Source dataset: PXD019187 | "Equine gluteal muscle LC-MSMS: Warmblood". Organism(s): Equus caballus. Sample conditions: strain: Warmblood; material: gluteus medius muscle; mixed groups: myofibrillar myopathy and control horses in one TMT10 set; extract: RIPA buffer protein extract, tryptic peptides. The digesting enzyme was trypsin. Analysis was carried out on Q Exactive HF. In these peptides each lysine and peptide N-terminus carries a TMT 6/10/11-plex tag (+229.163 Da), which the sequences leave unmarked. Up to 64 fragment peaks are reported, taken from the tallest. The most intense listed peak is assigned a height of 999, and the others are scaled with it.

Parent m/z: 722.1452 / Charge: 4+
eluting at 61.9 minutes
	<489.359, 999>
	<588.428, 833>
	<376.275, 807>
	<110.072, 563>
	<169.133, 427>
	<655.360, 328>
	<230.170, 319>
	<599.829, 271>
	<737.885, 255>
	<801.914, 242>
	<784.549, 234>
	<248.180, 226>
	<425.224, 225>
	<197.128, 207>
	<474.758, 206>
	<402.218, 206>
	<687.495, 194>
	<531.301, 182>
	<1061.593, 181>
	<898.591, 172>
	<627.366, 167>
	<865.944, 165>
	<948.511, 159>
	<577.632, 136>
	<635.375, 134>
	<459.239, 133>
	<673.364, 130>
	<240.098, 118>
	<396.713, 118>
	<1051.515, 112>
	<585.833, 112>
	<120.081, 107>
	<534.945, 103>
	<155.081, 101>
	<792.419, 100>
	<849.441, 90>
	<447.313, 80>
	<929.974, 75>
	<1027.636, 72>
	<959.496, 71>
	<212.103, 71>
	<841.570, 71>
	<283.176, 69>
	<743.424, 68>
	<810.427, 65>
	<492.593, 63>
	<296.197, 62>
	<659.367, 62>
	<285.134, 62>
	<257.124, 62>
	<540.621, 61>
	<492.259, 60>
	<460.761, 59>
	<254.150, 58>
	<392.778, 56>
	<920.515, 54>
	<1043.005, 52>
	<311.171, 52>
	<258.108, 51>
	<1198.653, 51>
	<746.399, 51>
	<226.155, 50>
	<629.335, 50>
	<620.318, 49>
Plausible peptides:
#1 GDGPVHGVIHFEQQQEGGPVVLK, secure
Mods: only the fixed ones
Formula: C124[13C]8H207N33[15N]2O37
Matched intensity: 89%
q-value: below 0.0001
From protein: Superoxide dismutase [Cu-Zn] (SOD1, P00443)
Location: 11-33
Organism: Equus caballus
What each peak is:
376.275 → y1 +K
489.359 → y2 +L
588.428 → y3 +V
687.495 → y4 +V
784.549 → y5 +P
392.778 → y5++
841.570 → y6 +G
898.591 → y7 +G
1027.636 → y8 +E
402.218 → b2 +GD
459.239 → b3 +G
655.360 → b5 +PV
792.419 → b6 +H
396.713 → b6++
849.441 → b7 +G
425.224 → b7++
948.511 → b8 +V
474.758 → b8++
1061.593 → b9 +I
531.301 → b9++
1198.653 → b10 +H
599.829 → b10++
673.364 → b11++ +F
737.885 → b12++ +E
492.259 → b12+++
801.914 → b13++ +Q
534.945 → b13+++
865.944 → b14++ +Q
577.632 → b14+++
929.974 → b15++ +Q
620.318 → b15+++
1051.515 → b18++ +EGG
1043.005 → b18-NH3++
627.366 → a5
920.515 → a8
155.081 → int(GP)
169.133 → int(PV-CO)
197.128 → int(PV)
212.103 → int(GGP)
240.098 → int(EQ-H2O)
254.150 → int(GPV)
257.124 → int(QQ)
258.108 → int(EQ)
285.134 → int(HF)
296.197 → int(PVV)
311.171 → int(GGPV)
110.072 → imm. H
120.081 → imm. F
230.170 → tag ion
492.593 → b12+++ isotope